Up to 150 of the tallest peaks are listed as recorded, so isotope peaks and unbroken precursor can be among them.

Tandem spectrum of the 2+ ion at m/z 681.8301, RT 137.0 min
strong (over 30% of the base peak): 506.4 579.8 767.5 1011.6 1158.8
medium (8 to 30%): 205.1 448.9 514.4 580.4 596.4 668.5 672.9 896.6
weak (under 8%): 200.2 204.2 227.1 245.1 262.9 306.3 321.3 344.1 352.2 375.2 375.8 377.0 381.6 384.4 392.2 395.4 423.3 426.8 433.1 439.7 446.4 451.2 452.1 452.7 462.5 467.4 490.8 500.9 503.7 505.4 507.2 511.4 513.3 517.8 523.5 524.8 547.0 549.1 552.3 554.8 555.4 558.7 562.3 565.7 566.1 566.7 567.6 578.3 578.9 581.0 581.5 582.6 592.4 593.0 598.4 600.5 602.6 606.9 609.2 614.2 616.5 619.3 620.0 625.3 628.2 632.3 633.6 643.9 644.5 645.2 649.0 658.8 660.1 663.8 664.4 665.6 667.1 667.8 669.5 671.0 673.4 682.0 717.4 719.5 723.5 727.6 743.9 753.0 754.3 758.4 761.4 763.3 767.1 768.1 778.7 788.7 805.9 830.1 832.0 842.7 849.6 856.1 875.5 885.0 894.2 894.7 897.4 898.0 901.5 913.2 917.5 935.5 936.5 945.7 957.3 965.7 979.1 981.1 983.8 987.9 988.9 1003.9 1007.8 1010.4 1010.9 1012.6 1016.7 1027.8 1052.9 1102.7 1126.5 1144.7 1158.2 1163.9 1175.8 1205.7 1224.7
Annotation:
205.1: y1+
352.2: y2+
467.4: y3+
578.3: y4-H2O+
596.4: y4+
668.5: b3+
669.5: b3+ isotope
672.9: prec-H2O++
767.5: b4+
896.6: b5+
1011.6: b6+
1012.6: b6+ isotope
1158.8: b7+
First choice: [TMTpro]-FDTVEDFW
ID confidence: confident, 99%
Lower-ranked matches: -
Explained intensity: 39%
Cleavages seen: 5 of 7
Protein's organism: Mus musculus
Cleavage: one end was not made by the enzyme
Residues whose order the peaks leave open: F1-T3

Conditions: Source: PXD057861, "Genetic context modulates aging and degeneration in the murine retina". The biological source of the sample is Mus musculus. Proteolysis was carried out with trypsin. Run on Orbitrap Eclipse, fragmented with CID. Fragment tolerance: 0.5 m/z.